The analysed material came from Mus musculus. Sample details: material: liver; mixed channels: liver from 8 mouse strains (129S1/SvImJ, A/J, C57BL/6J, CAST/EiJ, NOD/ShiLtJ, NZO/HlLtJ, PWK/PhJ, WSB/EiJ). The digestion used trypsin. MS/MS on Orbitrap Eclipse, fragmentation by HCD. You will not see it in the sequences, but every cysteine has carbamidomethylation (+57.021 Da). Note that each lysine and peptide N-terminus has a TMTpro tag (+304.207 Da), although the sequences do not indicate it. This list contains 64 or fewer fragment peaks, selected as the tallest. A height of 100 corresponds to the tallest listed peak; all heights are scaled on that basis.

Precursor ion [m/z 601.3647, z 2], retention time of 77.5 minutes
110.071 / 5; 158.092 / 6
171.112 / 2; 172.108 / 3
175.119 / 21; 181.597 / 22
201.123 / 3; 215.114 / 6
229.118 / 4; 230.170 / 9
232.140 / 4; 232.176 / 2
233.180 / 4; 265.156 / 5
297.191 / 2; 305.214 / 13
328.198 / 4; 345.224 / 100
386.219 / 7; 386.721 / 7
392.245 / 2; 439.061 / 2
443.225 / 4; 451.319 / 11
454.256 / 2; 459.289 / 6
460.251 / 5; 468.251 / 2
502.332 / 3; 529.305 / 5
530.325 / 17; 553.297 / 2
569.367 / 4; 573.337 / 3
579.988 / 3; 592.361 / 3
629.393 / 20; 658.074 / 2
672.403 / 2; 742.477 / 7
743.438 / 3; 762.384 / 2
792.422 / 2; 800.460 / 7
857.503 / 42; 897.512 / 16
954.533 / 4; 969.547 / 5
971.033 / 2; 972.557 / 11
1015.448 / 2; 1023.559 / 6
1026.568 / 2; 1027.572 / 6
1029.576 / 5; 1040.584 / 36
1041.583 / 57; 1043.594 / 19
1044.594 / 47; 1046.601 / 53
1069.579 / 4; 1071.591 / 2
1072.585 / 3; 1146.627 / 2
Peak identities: {"y1 +R": 175.119, "y2 +G": 232.140, "y3 +L": 345.224, "y4 +D": 460.251, "y5 +L": 573.337, "y6 +V": 672.403, "y7 +A": 743.438, "y8 +G": 800.460, "b2 +PG": 459.289, "b3 +A": 530.325, "b4 +V": 629.393, "b5 +L": 742.477, "b6 +D": 857.503, "y1-NH3": 158.092, "y2-NH3": 215.114, "y3-NH3": 328.198, "y4-NH3": 443.225, "a3": 502.332, "precursor-H2O++": 592.361, "whole tag": 305.214}
Proposed sequence: PGAVLDLGR (confidence 0.99)
Modifications: only the fixed ones
Molecular formula: C47[13C]7H93N13[15N]2O15
Cleavages seen: 8 of 8
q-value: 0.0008
From protein: Cytidine monophosphate-N-acetylneuraminic acid hydroxylase (Cmah, Q61419)
Protein positions: 401-409
Taxon: Mus musculus